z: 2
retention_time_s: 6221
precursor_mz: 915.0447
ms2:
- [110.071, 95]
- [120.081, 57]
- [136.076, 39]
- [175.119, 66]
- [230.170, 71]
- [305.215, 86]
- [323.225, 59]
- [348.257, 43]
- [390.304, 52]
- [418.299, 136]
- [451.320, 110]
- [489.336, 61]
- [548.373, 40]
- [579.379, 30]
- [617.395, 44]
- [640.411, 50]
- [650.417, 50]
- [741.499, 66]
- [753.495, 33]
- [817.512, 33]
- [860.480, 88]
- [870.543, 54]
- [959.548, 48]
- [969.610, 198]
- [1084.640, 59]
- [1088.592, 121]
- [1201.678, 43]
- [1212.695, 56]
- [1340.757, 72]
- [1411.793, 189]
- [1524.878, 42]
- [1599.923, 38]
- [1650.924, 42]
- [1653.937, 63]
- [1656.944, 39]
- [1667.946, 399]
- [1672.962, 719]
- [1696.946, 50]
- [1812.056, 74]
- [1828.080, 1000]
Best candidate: [TMTpro]-LAQQDVEILLNLR, probability 99%
Modified residues: a TMTpro tag on the N-terminus
Formula: C75[13C]7H142N20[15N]2O24
Monoisotopic mass: 1828.0743 Da
Share of listed intensity explained: 31%
Bonds covered: 9 of 12
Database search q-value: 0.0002
Neutral mass: 1828.075 Da
Order not fixed by the main ion series: L9-L12
Annotated peaks:
* 175.119 = y1+
* 741.499 = y6+
* 870.543 = y7+
* 969.610 = y8+
* 1084.640 = y9+
* 1212.695 = y10+
* 1340.757 = y11+
* 1411.793 = y12+
* 418.299 = b1+
* 489.336 = b2+
* 617.395 = b3+
* 860.480 = b5+
* 959.548 = b6+
* 1088.592 = b7+
* 1201.678 = b8+
* 390.304 = a1+
* 305.215 = whole tag

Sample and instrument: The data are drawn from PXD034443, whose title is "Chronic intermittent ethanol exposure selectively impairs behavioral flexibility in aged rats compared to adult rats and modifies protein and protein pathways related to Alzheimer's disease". Sample organism: Rattus norvegicus. Experimental condition: material: hippocampus; time: young adult (8 weeks old at start); tmt mix: ethanol gavage and water gavage rats; fraction: 7. Proteins were subjected to digestion with trypsin. MS used: Q Exactive HF.